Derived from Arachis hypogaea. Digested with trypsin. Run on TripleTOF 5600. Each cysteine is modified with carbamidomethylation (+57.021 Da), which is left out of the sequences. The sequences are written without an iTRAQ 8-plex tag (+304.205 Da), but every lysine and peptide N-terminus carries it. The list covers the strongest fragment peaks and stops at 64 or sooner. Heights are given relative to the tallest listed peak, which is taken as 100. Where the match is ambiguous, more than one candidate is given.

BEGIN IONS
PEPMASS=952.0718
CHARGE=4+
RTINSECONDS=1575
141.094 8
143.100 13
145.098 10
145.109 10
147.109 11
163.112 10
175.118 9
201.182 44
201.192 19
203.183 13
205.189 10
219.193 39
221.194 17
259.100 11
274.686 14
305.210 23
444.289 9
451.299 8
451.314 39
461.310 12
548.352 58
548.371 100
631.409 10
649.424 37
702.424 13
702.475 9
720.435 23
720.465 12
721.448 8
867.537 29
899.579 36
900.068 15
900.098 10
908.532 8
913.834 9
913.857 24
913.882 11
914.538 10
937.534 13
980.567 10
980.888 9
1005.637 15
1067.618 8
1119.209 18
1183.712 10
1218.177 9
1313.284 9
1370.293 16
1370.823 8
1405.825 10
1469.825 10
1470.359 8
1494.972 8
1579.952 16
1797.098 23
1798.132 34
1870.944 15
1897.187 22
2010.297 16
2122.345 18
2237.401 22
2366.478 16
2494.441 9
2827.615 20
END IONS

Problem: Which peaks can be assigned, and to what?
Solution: 274.686 (y2 2+), 305.210 (intact tag), 451.314 (y1), 461.310 (b1), 548.371 (y2), 631.409 (y3-H2O), 649.424 (y3), 720.465 (y4), 867.537 (y5), 899.579 (b7 2+), 913.857 (b15 3+), 937.534 (b16 3+), 1005.637 (b9 2+), 1119.209 (b11 2+), 1183.712 (b12 2+), 1370.293 (b15 2+), 1405.825 (b16 2+), 1469.825 (b17 2+), 1798.132 (b7), 1897.187 (b8), 2010.297 (b9), 2237.401 (b11), 2366.478 (b12)

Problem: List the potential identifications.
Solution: RKPIKFDVLLNEEEDAQFATPK (99%)

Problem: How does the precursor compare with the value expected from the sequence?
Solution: The m/z should be 952.0538 in theory, so the error is +18.9 ppm.